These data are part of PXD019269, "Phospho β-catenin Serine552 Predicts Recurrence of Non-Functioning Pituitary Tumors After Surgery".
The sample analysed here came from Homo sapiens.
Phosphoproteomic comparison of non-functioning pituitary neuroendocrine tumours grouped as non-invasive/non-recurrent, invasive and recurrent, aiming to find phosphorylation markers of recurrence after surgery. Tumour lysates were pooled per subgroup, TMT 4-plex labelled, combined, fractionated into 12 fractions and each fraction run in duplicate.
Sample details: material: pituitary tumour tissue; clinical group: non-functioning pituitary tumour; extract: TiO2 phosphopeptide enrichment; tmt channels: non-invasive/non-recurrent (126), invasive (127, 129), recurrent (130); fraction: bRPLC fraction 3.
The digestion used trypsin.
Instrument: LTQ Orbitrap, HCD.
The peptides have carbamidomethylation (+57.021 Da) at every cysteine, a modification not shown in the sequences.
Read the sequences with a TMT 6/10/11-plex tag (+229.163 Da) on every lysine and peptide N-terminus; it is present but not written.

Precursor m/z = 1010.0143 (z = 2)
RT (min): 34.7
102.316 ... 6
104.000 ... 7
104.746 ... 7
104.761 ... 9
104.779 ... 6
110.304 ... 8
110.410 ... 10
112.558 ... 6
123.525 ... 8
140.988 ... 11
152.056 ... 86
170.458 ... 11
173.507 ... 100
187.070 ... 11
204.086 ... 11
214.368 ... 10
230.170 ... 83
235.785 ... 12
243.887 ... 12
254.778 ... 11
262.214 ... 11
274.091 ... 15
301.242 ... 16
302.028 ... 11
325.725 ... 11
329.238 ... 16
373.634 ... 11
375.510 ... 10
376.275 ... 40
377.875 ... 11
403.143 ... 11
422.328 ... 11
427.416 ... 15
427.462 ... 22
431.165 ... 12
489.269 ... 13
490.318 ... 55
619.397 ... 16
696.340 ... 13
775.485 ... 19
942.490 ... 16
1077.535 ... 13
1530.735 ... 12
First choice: VCPQIDADNATDNK, 0.90
Mods: only the fixed ones
Molecular formula: C78[13C]8H141N21[15N]2O30S
Monoisotopic mass: 2018.0144 Da
Precursor mass error: -0.2 ppm
Explained intensity: 31%
Bond coverage: 5 of 13
Species: Homo sapiens
Precursor neutral mass: 2018.014 Da
Residues the ladder does not order: P3-D6, A7-D12
Peak assignments:
m/z 376.275: y1+
m/z 490.318: y2+
m/z 1077.535: y8+
m/z 329.238: b1+
m/z 489.269: b2+
m/z 942.490: b6+
m/z 301.242: a1+
m/z 230.170: intact tag